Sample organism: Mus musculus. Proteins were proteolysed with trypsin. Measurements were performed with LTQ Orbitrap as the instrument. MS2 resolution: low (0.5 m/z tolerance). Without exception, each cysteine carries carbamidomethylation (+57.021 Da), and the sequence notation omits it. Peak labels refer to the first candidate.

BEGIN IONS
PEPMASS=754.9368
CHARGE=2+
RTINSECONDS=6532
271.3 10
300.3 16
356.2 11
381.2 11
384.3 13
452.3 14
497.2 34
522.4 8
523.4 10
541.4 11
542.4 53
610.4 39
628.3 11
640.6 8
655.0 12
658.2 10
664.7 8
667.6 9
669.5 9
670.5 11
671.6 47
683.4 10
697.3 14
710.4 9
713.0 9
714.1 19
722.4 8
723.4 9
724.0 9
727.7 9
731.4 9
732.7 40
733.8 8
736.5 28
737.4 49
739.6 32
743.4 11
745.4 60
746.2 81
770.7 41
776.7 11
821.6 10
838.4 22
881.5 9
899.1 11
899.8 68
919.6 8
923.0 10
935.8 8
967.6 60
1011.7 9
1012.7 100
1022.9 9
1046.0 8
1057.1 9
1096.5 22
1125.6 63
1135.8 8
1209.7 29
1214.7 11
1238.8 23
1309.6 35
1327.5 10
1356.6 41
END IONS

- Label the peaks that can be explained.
  300.3 y2+, 542.4 y4+, 671.6 y5+, 770.7 y6+, 899.8 y7+, 1012.7 y8+, 1125.6 y9+, 1238.8 y10+, 1309.6 y11+, 271.3 b3+, 384.3 b4+, 497.2 b5+, 610.4 b6+, 739.6 b7+, 838.4 b8+, 967.6 b9+, 1096.5 b10+, 1209.7 b11+, 1356.6 b12+, 881.5 y7-H2O+, 722.4 b7-NH3+, 821.6 b8-NH3+, 356.2 a4+, 746.2 precursor-H2O++

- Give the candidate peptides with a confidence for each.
  #1 AQALLLEVEEIFK(+6)	0.99

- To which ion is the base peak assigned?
  The ion y8+ accounts for m/z 1012.7: the last 8 residues (LEVEEIFK), charge 1+.

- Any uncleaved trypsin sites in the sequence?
  Zero missed sites.

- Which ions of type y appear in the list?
  y2, y4, y5, y6, y7, y8, y9, y10 and y11.

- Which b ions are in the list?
  b3, b4, b5, b6, b7, b8, b9, b10, b11 and b12.